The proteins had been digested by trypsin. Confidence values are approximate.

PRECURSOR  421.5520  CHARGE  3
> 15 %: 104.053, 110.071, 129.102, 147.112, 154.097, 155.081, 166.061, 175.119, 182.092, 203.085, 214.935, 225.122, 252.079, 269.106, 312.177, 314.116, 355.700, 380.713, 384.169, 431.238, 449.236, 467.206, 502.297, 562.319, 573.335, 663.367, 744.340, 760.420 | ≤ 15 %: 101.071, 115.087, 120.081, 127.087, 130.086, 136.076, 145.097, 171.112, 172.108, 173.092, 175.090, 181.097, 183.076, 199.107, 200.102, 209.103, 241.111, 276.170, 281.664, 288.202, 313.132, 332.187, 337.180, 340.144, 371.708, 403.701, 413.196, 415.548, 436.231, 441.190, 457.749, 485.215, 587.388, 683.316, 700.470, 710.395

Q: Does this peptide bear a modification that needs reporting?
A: No, there is none to report.

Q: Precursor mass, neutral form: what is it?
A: Using (m/z − 1.00728) × 3, the mass is 1261.634 Da.

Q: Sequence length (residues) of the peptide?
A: It contains 11 residues.

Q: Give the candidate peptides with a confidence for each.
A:
1) QAMATPTLHHR	near certain, 99%

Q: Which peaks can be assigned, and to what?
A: 101.071 a(1), 104.053 imm(M), 110.071 imm(H), 145.097 int. AT-CO, 155.081 int. AT-H2O, 171.112 int. TP-CO, 172.108 a(2), 173.092 int. AT, 175.090 int. AM-CO, 175.119 y(1), 181.097 int. TP-H2O, 182.092 b(2)-H2O, 183.076 b(2)-NH3, 199.107 int. TP, 200.102 b(2), 203.085 int. AM, 225.122 y(3)^2+, 281.664 y(4)^2+, 312.177 y(2), 313.132 b(3)-H2O, 314.116 b(3)-NH3, 332.187 y(5)^2+, 371.708 y(6)-H2O^2+, 380.713 y(6)^2+, 384.169 b(4)-H2O, 415.548 precursor-H2O^3+, 431.238 y(7)^2+, 449.236 y(3), 457.749 y(8)-H2O^2+, 485.215 b(5)-H2O, 562.319 y(4), 663.367 y(5), 683.316 b(7)-H2O, 760.420 y(6)